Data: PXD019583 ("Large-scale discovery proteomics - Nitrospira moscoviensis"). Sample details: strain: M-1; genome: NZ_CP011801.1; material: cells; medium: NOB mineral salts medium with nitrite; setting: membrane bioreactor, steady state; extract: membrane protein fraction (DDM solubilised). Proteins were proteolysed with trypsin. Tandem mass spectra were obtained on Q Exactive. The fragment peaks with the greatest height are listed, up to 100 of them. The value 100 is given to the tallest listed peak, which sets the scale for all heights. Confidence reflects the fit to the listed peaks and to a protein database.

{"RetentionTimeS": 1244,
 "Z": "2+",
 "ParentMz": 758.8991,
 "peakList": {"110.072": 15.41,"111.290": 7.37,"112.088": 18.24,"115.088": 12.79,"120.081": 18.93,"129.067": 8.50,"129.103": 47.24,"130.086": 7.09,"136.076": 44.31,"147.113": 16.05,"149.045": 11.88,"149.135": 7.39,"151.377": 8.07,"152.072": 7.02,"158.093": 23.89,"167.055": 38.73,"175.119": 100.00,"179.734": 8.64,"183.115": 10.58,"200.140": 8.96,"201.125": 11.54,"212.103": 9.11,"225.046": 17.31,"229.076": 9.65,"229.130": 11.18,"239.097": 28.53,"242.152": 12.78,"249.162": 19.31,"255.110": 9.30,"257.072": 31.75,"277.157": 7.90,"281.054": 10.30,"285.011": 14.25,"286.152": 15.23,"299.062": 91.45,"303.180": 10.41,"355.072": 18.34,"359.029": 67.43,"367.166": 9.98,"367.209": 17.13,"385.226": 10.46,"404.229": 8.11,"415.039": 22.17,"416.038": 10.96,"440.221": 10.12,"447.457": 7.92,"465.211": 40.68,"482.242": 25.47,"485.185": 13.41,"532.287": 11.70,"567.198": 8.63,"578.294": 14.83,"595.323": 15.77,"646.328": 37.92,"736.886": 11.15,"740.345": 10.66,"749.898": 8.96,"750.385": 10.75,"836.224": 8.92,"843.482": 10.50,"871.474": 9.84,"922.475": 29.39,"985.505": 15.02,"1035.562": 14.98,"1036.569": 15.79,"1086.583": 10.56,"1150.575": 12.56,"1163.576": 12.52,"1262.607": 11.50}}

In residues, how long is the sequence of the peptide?
A total of 13 residues.

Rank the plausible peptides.
(pyro)-QVRDIYINQTGAR, very strong

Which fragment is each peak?
112.09 [imm. R-NH3] | 136.08 [imm. Y] | 158.09 [y1-NH3] | 175.12 [y1] | 183.12 [a2] | 229.13 [y2-NH3] | 286.15 [y3-NH3] | 303.18 [y3] | 367.21 [b3] | 404.23 [y4] | 465.21 [b4-NH3] | 482.24 [b4] | 532.29 [y5] | 578.29 [b5-NH3] | 595.32 [b5] | 646.33 [y6] | 749.90 [prec-H2O++] | 750.39 [prec-NH3++] | 871.47 [b7] | 922.48 [y8] | 985.51 [b8] | 1035.56 [y9] | 1036.57 [y9 isotope] | 1150.58 [y10]

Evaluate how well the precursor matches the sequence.
Calculated m/z: 758.8970; error: +2.8 ppm.